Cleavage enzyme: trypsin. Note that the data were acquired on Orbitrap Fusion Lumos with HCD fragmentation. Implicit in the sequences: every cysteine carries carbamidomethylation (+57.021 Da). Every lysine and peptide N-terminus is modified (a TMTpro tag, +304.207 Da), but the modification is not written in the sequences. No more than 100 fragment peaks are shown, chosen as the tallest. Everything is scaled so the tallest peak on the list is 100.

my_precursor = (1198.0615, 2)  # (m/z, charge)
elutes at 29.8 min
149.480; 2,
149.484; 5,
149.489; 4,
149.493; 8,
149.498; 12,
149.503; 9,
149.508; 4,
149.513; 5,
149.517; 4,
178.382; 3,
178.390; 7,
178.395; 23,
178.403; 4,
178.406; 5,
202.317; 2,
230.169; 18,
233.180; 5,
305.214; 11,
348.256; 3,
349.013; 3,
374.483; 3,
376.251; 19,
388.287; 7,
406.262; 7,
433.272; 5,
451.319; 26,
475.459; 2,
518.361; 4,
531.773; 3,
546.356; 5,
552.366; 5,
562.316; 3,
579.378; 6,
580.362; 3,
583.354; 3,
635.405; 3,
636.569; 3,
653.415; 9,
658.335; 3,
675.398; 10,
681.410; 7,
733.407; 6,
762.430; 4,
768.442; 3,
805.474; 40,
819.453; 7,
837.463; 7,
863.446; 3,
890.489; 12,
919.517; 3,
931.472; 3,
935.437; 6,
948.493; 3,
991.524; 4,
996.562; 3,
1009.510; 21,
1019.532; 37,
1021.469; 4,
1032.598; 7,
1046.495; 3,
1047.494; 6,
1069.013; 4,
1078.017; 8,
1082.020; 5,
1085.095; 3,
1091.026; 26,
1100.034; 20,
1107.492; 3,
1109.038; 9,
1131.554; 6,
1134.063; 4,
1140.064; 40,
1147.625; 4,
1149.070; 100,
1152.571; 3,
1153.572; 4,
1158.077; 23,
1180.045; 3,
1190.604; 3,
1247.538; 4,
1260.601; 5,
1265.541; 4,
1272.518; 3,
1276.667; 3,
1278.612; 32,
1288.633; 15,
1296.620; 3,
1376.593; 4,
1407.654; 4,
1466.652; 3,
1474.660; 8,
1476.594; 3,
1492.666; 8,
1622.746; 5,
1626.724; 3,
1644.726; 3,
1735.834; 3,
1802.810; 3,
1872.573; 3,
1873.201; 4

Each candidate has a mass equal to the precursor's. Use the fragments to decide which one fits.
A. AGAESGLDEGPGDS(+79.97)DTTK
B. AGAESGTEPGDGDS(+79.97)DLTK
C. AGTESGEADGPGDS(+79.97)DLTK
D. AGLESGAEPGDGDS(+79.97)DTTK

Choice D (AGLESGAEPGDGDS(+79.97)DTTK). Matched b and y ions per candidate: 10 for A, 4 for B, 4 for C and 16 for D.

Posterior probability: 99%
Annotated peaks: 451.319 [y(1)], 552.366 [y(2)], 653.415 [y(3)], 768.442 [y(4)], 935.437 [y(5)], 1107.492 [y(7)], 1376.593 [y(10)], 376.251 [b(1)], 433.272 [b(2)], 546.356 [b(3)], 675.398 [b(4)], 762.430 [b(5)], 819.453 [b(6)], 890.489 [b(7)], 1019.532 [b(8)], 1288.633 [b(11)], 635.405 [y(3)-H2O], 837.463 [y(5)-H3PO4], 1009.510 [y(7)-H3PO4], 1278.612 [y(10)-H3PO4], 1407.654 [y(11)-H3PO4], 1622.746 [y(14)-H3PO4], 1644.726 [b(15)-H3PO4], 348.256 [a(1)], 518.361 [a(3)], 1149.070 [p-H3PO4++], 305.214 [intact tag]